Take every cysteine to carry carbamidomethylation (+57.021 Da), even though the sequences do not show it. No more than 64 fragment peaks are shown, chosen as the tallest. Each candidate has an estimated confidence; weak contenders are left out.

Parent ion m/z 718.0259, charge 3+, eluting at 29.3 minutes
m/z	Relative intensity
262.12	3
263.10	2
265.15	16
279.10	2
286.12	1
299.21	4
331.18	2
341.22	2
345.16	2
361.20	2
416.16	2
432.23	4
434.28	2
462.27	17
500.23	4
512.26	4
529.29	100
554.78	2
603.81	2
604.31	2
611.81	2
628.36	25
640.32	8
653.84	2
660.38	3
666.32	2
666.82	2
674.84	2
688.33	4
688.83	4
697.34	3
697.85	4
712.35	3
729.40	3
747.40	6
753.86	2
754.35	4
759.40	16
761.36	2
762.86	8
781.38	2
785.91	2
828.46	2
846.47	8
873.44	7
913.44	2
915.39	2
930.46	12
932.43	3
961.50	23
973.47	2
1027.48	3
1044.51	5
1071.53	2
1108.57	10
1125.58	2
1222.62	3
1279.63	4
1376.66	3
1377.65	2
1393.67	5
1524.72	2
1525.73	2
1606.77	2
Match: KGIYPTSVDFNGNMVPAWR
Estimated probability: 99%
Chemical formula: C98H146N26O27S | Precursor error: -0.6 ppm | Explained intensity: 90% | Backbone bonds with an ion: 14 of 18 | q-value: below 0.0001 | Residues whose order the peaks leave open: K1-I3, P5-T6, W18-R19
Labelled peaks: 361.20 = y2 +WR | 432.23 = y3 +A | 529.29 = y4 +P | 265.15 = y4(2+) | 628.36 = y5 +V | 759.40 = y6 +M | 873.44 = y7 +N | 930.46 = y8 +G | 1044.51 = y9 +N | 299.21 = b3 +KGI | 462.27 = b4 +Y | 660.38 = b6 +PT | 747.40 = b7 +S | 846.47 = b8 +V | 961.50 = b9 +D | 1108.57 = b10 +F | 554.78 = b10(2+) | 1222.62 = b11 +N | 611.81 = b11(2+) | 1279.63 = b12 +G | 640.32 = b12(2+) | 1393.67 = b13 +N | 697.34 = b13(2+) | 1524.72 = b14 +M | 762.86 = b14(2+) | 512.26 = y4-NH3 | 913.44 = y8-NH3 | 1027.48 = y9-NH3 | 729.40 = b7-H2O | 828.46 = b8-H2O | 1376.66 = b13-NH3 | 688.33 = b13-H2O(2+) | 688.83 = b13-NH3(2+) | 753.86 = b14-H2O(2+) | 754.35 = b14-NH3(2+) | 1606.77 = b15-NH3 | 434.28 = a4 | 712.35 = p-NH3(3+) | 262.12 = internal-FN | 263.10 = internal-DF | 286.12 = internal-NGN | 345.16 = internal-NMV | 500.23 = internal-PTSVD | 697.85 = b13(2+) M+1 | 1525.73 = b14 M+1

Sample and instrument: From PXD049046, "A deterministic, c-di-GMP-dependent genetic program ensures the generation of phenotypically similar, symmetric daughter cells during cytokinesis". The sample under study is from Myxococcus xanthus. Sample conditions: material: cells; treatment: biotin 100 µM and cephalexin 35 µg/ml; time: 4 h; medium: 1% CTT liquid medium; extract: streptavidin enrichment of biotinylated proteins, on-bead tryptic digest. Digestion enzyme: trypsin. Which instrument and fragmentation? Orbitrap Exploris 480 and HCD.